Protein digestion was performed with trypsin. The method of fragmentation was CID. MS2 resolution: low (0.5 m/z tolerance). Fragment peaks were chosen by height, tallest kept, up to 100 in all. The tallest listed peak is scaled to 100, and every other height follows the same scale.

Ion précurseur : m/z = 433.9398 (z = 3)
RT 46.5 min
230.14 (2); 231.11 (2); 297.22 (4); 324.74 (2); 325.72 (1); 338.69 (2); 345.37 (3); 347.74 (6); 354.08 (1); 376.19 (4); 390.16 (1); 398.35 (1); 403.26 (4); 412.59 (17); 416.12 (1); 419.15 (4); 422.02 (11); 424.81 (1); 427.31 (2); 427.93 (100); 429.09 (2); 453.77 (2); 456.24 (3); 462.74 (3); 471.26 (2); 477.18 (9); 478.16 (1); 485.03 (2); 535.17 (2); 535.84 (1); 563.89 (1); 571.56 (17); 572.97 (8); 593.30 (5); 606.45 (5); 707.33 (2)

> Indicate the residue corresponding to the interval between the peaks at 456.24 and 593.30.
The interval measures 137.06 and matches histidine (H), residue mass 137.06.

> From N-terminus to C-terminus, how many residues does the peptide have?
The peptide has 7 residues.

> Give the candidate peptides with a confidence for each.
[+229.1629]-LLHTETK[+229.1629]
Confidence: fairly high

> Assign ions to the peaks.
| m/z | ion |
|---|---|
| 376.19 | y1 |
| 477.18 | y2 |
| 707.33 | y4 |
| 456.24 | b2 |
| 593.30 | b3 |
| 297.22 | b3(2+) |
| 347.74 | b4(2+) |
| 412.59 | b5(2+) |
| 462.74 | b6(2+) |
| 338.69 | b4-H2O(2+) |
| 403.26 | b5-H2O(2+) |
| 453.77 | b6-H2O(2+) |
| 427.93 | prec-H2O(3+) |
| 478.16 | y2+i |

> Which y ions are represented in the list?
y1, y2 and y4.

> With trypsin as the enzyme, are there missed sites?
Zero missed sites.

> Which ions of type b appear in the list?
b2, b3, b4, b5 and b6.

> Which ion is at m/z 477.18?
The annotation at m/z 477.18 is y2, which stands for the last 2 residues (TK), charge 1+.